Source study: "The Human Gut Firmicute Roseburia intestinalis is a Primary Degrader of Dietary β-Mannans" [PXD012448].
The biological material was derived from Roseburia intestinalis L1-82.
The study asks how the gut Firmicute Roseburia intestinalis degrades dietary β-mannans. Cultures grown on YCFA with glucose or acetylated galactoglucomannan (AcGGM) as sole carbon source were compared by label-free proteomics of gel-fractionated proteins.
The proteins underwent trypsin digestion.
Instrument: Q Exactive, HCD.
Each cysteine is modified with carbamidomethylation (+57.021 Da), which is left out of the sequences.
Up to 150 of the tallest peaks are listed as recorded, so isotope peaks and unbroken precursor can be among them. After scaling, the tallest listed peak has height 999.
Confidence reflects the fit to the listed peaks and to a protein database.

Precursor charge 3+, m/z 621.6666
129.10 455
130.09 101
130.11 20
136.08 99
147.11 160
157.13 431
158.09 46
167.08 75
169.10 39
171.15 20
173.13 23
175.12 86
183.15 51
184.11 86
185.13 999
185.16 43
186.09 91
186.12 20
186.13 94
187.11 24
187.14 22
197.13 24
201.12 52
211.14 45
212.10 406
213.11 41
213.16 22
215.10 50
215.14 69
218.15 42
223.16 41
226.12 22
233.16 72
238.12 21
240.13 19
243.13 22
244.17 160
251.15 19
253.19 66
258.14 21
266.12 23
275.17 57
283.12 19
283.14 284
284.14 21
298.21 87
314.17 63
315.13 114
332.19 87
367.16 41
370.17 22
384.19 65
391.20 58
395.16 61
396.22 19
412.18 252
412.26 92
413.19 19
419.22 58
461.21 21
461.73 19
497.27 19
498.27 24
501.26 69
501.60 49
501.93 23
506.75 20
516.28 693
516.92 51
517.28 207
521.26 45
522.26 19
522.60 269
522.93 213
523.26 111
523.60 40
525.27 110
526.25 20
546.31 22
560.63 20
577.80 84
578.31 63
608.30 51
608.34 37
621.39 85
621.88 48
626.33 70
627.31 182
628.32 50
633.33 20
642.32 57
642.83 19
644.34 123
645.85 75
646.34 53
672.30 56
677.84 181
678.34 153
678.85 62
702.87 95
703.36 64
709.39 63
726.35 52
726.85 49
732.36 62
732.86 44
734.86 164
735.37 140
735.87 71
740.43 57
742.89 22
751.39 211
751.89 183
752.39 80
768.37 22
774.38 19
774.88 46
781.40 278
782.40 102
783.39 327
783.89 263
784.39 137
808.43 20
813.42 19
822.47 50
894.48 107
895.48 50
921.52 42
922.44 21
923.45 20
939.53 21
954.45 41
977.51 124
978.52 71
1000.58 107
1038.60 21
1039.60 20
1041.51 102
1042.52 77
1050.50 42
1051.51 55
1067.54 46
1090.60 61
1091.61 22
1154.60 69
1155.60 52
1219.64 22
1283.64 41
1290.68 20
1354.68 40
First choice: LALPNAEIM(+15.99)IHQPSGGAK (confidence 99%)
Modifications: oxidation on M9 | Matched intensity: 81% | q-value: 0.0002 | Protein: ATP-dependent Clp protease proteolytic subunit (clpP, C7GE01) | Order not fixed by the main ion series: L1-A2
Assigned peaks: 129.10 y1-H2O, 130.09 y1-NH3, 130.11 y1-H2O 13C, 147.11 y1, 157.13 a2, 158.09 internal NA-CO, 183.15 internal LP-CO, 184.11 internal PN-CO, 185.13 b2, 186.09 internal NA, 201.12 y2-NH3, 211.14 internal LP, 212.10 internal PN, 213.11 internal PN 13C, 215.14 internal EI-CO, 218.15 y2, 223.16 internal IH-CO, 226.12 internal QP, 243.13 internal EI, 251.15 internal IH, 258.14 y3-NH3, 266.12 internal HQ, 275.17 y3, 283.14 internal PNA, 284.14 internal PNA 13C, 298.21 b3, 314.17 internal AEI, 315.13 internal NAE, 332.19 y4, 370.17 internal QPSG, 391.20 y8²⁺, 396.22 internal ALPN, 412.18 internal PNAE, 413.19 internal PNAE 13C, 419.22 y5, 461.21 internal AEIM(+15.99), 498.27 y6-H2O, 516.28 y6, 517.28 y6 13C, 521.26 y10²⁺, 522.60 y15³⁺, 522.93 y15³⁺ 13C, 523.26 y15³⁺ 13C2, 523.60 y15³⁺ 13C3, 525.27 internal PNAEI, 526.25 internal M(+15.99)IHQ, 577.80 y11²⁺, 578.31 y11²⁺ 13C, 626.33 y7-H2O, 627.31 y7-NH3, 628.32 y7-NH3 13C, 642.32 y12²⁺, 642.83 y12²⁺ 13C, 644.34 y7, 645.85 y13-CH4SO²⁺, 646.34 y13-CH4SO²⁺ 13C, 672.30 internal PNAEIM(+15.99), 677.84 y13²⁺, 678.34 y13²⁺ 13C, 678.85 y13²⁺ 13C2, 702.87 y14-CH4SO²⁺, 703.36 y14-CH4SO²⁺ 13C, 709.39 b7, 726.35 y14-NH3²⁺, 726.85 y14-NH3²⁺ 13C, 734.86 y14²⁺, 735.37 y14²⁺ 13C, 735.87 y14²⁺ 13C2, 751.39 y15-CH4SO²⁺, 751.89 y15-CH4SO²⁺ 13C, 752.39 y15-CH4SO²⁺ 13C2, 774.38 y15-H2O²⁺, 774.88 y15-NH3²⁺, 781.40 y8, 782.40 y8 13C, 783.39 y15²⁺, 783.89 y15²⁺ 13C, 784.39 y15²⁺ 13C2, 822.47 b8, 894.48 y9, 895.48 y9 13C, 977.51 y10-CH4SO, 978.52 y10-CH4SO 13C, 1041.51 y10, 1042.52 y10 13C, 1090.60 y11-CH4SO, 1091.61 y11-CH4SO 13C, 1154.60 y11, 1155.60 y11 13C, 1219.64 b11, 1283.64 y12, 1290.68 y13-CH4SO, 1354.68 y13